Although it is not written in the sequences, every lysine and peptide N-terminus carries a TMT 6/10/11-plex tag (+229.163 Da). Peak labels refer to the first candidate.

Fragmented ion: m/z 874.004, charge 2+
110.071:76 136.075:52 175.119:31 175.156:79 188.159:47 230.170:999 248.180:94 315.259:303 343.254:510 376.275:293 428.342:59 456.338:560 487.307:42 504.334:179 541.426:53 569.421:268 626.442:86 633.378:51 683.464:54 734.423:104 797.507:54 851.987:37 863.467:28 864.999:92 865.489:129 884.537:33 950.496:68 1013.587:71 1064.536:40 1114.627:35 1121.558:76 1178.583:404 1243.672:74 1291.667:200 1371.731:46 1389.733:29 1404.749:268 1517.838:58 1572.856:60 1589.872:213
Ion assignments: y1 +K = 376.275; y2 +Q = 504.334; y3 +E = 633.378; y4 +T = 734.423; y5 +E = 863.467; y6 +S = 950.496; y7 +N = 1064.536; y8 +G = 1121.558; y9 +G = 1178.583; y10 +I = 1291.667; y11 +L = 1404.749; b1 +I = 343.254; b2 +L = 456.338; b3 +I = 569.421; b4 +G = 626.442; b5 +G = 683.464; b6 +N = 797.507; b7 +S = 884.537; b8 +E = 1013.587; b9 +T = 1114.627; b10 +E = 1243.672; b11 +Q = 1371.731; y2-NH3 = 487.307; a1 = 315.259; a2 = 428.342; a3 = 541.426; p-H2O²⁺ = 864.999; p-NH3²⁺ = 865.489; tag ion = 230.170
Likeliest peptide: ILIGGNSETEQK
Match confidence: very high
Modifications: only the fixed ones
Calculated mass: 1745.9929 Da
Matched intensity: 87%
Bonds covered: 11 of 11
Protein: 60 kDa chaperonin (PF3D7_1232100, Q8I0V3)
Position in protein: 455-466
Organism: Plasmodium falciparum
Measured neutral mass: 1745.993 Da

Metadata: Material from Plasmodium falciparum was analysed. Conditions of this sample: material: schizont-infected erythrocytes; genotype: PfAIP-2xFKBP-GFP with mCherry-FRB-BirA* ligase; extract: streptavidin enrichment of biotinylated proteins; method: TMT labelling, nanoLC-MS/MS Q Exactive Plus, positive DDA; mixed samples: rapalog-treated and untreated. Digestion of the proteins employed trypsin.